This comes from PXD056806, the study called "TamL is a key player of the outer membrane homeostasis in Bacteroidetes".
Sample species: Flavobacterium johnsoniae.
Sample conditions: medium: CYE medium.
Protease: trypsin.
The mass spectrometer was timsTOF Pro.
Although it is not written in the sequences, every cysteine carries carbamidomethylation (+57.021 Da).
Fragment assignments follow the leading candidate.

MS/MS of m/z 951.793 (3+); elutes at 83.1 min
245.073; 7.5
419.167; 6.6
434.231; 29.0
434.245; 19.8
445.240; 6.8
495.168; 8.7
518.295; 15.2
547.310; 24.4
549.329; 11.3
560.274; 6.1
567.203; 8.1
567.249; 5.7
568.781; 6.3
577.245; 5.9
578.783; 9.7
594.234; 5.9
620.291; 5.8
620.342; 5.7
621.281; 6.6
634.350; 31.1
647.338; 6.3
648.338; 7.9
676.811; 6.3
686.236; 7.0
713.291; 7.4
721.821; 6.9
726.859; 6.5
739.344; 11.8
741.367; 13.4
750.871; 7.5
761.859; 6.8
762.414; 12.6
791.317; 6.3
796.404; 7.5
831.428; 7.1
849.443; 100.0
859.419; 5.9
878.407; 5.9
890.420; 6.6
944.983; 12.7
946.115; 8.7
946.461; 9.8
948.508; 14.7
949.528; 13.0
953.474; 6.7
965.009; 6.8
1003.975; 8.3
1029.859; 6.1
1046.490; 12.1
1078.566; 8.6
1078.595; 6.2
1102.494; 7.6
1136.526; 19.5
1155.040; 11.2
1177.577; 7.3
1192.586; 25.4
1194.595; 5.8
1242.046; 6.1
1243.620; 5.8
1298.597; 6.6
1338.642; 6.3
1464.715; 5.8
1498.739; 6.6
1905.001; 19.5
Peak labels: y4+ 434.231, b5+ 518.295, y5+ 547.310, y6+ 634.350, b6+ 647.338, y7+ 762.414, y8-H2O+ 831.428, y8+ 849.443, prec-NH3+++ 946.115, y9+ 948.508, y11+ 1192.586, b11+ 1298.597, y12-NH3+ 1338.642, b13+ 1498.739
Rank 1: LGLAYESNTWYSLYDEVSQSLGTTR (prob. 90%)
PTMs: none | Chemical formula: C127H189N31O44 | Monoisotopic mass: 2852.3505 Da | Taxon: Flavobacterium johnsoniae | Observed mass: 2852.357 Da